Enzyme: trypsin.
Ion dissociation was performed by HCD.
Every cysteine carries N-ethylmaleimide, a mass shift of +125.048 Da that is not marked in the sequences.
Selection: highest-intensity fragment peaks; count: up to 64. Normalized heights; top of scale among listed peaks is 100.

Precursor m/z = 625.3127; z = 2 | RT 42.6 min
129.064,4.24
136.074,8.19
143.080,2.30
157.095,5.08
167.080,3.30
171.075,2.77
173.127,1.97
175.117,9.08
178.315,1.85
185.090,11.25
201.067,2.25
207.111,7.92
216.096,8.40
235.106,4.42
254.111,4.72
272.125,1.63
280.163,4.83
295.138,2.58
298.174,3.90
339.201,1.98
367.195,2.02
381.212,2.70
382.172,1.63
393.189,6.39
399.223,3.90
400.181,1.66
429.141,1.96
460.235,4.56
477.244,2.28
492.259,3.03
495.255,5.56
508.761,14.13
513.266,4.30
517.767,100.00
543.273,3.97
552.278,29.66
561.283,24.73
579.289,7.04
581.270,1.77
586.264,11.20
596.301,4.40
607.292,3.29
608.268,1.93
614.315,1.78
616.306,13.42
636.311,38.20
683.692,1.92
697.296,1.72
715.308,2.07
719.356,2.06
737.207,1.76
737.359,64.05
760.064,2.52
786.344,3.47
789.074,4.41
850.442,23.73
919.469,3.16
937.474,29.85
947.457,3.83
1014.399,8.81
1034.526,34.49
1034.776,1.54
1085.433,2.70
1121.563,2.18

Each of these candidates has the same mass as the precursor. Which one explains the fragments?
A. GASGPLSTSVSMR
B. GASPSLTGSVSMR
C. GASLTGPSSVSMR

Answer: B

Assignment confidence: very strong
Peak identities: y1 = 175.117 | y3 = 393.189 | y4 = 492.259 | y5 = 579.289 | y6 = 636.311 | y7 = 737.359 | y8 = 850.442 | y9 = 937.474 | y10 = 1034.526 | y10²⁺ = 517.767 | y11 = 1121.563 | y11²⁺ = 561.283 | b2 = 129.064 | b3 = 216.096 | b5 = 400.181 | b6 = 513.266 | b7 = 614.315 | y7-H2O = 719.356 | y9-H2O = 919.469 | y9-H2O²⁺ = 460.235 | y10-H2O²⁺ = 508.761 | y11-H2O²⁺ = 552.278 | b4-H2O = 295.138 | b5-H2O = 382.172 | b6-H2O = 495.255 | b7-H2O = 596.301 | precursor-H2O²⁺ = 616.306 | int. SP-CO = 157.095 | int. SP-H2O = 167.080 | int. SP = 185.090 | int. SPS-H2O = 254.111 | int. SPS = 272.125 | int. PSL-H2O = 280.163 | int. PSL = 298.174 | int. PSLT = 399.223 | int. PSLTGS = 543.273